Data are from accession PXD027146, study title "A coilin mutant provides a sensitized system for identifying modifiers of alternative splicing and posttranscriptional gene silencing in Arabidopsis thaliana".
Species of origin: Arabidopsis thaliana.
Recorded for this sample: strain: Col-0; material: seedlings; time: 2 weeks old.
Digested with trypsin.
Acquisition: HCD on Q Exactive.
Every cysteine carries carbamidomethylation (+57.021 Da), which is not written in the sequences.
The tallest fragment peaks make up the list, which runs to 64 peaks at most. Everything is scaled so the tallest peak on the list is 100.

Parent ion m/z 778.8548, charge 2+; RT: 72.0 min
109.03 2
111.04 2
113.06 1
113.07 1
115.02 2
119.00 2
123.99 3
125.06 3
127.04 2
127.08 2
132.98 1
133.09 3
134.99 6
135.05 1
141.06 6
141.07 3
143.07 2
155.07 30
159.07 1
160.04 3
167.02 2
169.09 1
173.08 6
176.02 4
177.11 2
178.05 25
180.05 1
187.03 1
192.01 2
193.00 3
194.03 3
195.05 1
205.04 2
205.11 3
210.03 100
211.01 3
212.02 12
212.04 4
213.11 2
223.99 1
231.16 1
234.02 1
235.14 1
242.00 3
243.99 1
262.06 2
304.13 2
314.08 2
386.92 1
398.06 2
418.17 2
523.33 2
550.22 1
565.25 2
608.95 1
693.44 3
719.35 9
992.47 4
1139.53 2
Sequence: (+43.01)-PYNFCLPSLSCR
How sure: 40%
Close rivals: anything else (prob. 60%)
Annotation: 113.07 a1 | 141.07 b1 | 304.13 b2 | 418.17 b3 | 565.25 b4 | 719.35 y6 | 992.47 y8 | 1139.53 y9